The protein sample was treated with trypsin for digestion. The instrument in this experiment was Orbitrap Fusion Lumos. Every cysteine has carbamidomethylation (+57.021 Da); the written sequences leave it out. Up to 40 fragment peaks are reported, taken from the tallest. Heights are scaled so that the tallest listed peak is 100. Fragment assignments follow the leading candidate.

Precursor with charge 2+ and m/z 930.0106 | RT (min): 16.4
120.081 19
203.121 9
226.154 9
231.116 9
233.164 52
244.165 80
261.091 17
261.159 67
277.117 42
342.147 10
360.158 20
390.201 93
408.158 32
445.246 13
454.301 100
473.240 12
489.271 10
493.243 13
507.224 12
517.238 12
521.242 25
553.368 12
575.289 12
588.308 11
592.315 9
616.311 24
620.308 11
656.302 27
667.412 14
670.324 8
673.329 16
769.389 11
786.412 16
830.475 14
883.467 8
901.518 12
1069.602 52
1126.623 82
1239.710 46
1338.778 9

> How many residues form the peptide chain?
It has 17 residues.

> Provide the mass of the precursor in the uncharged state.
(m/z − 1.00728) × 2 = 1858.007 Da.

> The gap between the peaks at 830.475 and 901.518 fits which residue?
The separation is 71.043, consistent with alanine (A) at residue mass 71.037.

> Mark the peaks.
y2 +PK (244.17); y4 +PL (454.30); y5 +V (553.37); y6 +N (667.41); y7 +Y (830.48); y8 +A (901.52); y10 +PA (1069.60); y11 +G (1126.62); y12 +L (1239.71); y13 +V (1338.78); b2 +LF (261.16); b3 +E (390.20); b4 +M (521.24); b5 +V (620.31); y2-H2O (226.15); a2 (233.16); a4 (493.24); a5 (592.32); MV-CO internal (203.12); MV internal (231.12); EM internal (261.09); FE internal (277.12); EMV-H2O internal (342.15); EMV internal (360.16); FEM internal (408.16); EMVL internal (473.24); FEMV internal (507.22); PAAYN internal (517.24); PAAYNV internal (616.31); Imm-F (120.08)

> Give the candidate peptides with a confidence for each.
LFEMVLGPAAYNVPLPK [confident, 99%]

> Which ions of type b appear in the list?
b2, b3, b4 and b5.